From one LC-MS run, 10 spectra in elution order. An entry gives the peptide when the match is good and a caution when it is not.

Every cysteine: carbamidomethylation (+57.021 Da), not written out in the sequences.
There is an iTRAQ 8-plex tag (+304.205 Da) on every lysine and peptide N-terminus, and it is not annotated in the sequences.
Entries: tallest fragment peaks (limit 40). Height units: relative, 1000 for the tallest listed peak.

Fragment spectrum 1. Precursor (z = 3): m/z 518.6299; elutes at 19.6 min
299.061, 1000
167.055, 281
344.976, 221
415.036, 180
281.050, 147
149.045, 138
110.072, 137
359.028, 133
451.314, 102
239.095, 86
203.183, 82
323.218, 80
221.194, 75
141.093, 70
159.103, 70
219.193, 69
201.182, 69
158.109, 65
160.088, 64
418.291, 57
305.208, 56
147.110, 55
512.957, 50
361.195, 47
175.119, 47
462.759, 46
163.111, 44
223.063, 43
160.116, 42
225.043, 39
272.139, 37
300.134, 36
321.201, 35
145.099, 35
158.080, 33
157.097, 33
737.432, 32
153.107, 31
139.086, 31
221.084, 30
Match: LPDEGRPGRPR (0.45); alternatively another sequence or form (0.55)
Matched peaks: 175.119 y1; 418.291 b1; 462.759 y8++; 512.957 p-NH3+++

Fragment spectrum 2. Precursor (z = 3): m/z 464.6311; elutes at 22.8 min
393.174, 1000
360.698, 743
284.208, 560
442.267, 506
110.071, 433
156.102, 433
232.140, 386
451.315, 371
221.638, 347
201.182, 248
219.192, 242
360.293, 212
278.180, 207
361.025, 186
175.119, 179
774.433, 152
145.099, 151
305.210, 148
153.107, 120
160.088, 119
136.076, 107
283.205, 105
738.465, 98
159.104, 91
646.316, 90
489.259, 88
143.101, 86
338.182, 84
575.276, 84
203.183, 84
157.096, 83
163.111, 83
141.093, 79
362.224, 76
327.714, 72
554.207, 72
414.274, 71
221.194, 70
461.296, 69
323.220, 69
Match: HIVSTVK (0.30); alternatively another sequence or form (0.70)
Matched peaks: 110.071 immonium H; 221.638 b1++; 278.180 b2++; 305.210 whole tag; 327.714 b3++; 362.224 b4-H2O++; 414.274 a1; 442.267 b1; 451.315 y1; 738.465 y4

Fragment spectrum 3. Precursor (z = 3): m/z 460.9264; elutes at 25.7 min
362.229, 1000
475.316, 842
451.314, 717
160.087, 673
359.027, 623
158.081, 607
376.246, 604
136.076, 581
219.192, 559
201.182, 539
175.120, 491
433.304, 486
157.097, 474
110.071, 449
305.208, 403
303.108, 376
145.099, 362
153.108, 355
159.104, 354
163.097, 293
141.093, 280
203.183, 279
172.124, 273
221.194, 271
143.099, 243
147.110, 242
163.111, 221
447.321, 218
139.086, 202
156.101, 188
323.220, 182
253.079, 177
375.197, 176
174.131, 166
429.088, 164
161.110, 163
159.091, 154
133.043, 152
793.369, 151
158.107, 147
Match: AVITTTDAER (0.65); alternatively another sequence or form (0.35)
Matched peaks: 175.120 y1; 375.197 y3; 376.246 b1; 447.321 a2; 475.316 b2; 793.369 y7

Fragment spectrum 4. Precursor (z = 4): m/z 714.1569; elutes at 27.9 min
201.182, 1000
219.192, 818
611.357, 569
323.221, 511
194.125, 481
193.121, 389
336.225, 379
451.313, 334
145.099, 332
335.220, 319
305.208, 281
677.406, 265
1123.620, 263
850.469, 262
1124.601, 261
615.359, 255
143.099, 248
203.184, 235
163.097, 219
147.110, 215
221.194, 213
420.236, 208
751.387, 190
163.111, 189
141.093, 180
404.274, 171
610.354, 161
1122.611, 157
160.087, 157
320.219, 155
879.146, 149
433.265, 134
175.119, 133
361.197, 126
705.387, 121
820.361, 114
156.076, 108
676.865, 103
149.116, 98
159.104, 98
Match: QGEGEKDLNKDFEK (0.40); alternatively another sequence or form (0.60)
Matched peaks: 433.265 b1; 451.313 y1; 610.354 b6-H2O++; 676.865 b7++

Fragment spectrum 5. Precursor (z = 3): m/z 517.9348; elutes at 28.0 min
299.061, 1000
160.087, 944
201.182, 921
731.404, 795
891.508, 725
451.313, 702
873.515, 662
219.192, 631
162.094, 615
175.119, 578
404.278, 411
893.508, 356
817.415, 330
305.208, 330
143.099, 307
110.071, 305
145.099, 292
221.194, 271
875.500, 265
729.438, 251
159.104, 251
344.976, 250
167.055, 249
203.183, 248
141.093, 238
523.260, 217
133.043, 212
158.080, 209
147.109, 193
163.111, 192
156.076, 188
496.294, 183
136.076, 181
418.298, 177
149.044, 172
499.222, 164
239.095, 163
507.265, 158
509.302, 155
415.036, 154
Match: none found

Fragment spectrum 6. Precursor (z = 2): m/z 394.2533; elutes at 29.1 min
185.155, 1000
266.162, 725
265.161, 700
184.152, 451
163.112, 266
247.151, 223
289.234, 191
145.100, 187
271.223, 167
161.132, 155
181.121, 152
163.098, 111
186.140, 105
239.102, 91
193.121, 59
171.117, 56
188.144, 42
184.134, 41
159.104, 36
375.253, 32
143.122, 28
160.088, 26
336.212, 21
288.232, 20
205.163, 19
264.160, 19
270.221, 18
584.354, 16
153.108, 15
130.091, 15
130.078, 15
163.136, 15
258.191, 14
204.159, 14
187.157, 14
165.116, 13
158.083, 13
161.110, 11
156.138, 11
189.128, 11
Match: no confident match

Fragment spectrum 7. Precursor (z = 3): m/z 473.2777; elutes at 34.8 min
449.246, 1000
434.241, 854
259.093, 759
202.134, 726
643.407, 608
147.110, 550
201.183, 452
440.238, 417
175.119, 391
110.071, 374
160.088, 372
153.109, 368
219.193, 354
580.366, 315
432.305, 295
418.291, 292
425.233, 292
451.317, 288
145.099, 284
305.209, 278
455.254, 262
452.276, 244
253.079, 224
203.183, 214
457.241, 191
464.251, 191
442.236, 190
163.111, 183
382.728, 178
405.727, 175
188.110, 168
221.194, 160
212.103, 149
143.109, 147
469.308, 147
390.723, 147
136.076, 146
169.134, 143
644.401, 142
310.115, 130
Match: no peptide assigned

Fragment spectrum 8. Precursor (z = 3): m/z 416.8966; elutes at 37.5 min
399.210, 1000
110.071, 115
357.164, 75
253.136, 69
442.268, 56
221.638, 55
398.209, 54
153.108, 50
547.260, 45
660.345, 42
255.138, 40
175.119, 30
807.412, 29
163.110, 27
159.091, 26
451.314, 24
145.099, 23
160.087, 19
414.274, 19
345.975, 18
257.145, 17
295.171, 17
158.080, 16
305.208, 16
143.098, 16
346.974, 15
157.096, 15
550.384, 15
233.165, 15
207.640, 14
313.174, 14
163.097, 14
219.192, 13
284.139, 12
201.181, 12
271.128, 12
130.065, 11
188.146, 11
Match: HFLEGWR (0.55); alternatively another sequence or form (0.45)
Matched peaks: 110.071 immonium H; 159.091 immonium W; 175.119 y1; 221.638 b1++; 295.171 b2++; 414.274 a1; 442.268 b1; 547.260 y4; 660.345 y5; 807.412 y6

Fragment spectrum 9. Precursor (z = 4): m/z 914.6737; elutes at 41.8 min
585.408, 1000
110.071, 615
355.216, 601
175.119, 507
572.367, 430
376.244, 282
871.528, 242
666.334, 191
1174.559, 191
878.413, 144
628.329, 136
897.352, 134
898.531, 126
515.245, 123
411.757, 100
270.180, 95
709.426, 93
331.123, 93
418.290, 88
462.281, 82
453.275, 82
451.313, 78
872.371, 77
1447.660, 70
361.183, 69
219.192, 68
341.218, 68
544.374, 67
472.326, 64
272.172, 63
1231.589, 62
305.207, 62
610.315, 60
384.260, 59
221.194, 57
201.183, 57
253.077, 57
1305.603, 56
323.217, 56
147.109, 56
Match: APVHITTGSAGCDENHDHFMPAQPDWSAFR (0.90)
Chemical formula: C152[13C]7H231N46[15N]O49S2 | Mass error: -0.5 ppm | Share of listed intensity explained: 52% | Backbone bonds with an ion: 10 of 29 | Order taken from the database: P2-V3, T7-F19, P21-Q23, P24-D25, W26-F29
Matched peaks: 110.071 immonium H; 175.119 y1; 355.216 b4++; 376.244 b1; 411.757 b5++; 453.275 b6-H2O++; 462.281 b6++; 544.374 a3; 572.367 b3; 666.334 y5; 709.426 b4; 878.413 y7; 1174.559 y10; 1305.603 y11

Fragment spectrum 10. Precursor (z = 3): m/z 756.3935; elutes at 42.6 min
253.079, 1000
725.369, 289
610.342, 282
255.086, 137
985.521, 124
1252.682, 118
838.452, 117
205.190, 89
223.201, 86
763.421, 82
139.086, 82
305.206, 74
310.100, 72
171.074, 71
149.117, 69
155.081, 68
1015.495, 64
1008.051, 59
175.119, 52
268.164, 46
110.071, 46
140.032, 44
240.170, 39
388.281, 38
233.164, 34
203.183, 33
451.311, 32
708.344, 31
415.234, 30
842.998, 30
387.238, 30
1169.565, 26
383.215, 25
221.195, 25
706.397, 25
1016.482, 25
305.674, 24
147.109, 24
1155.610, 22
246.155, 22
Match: no reliable match

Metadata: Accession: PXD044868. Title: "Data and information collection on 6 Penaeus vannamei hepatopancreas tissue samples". The sample originates from Penaeus vannamei. Enzyme used for proteolysis: trypsin. The measurements were made on Q Exactive HF.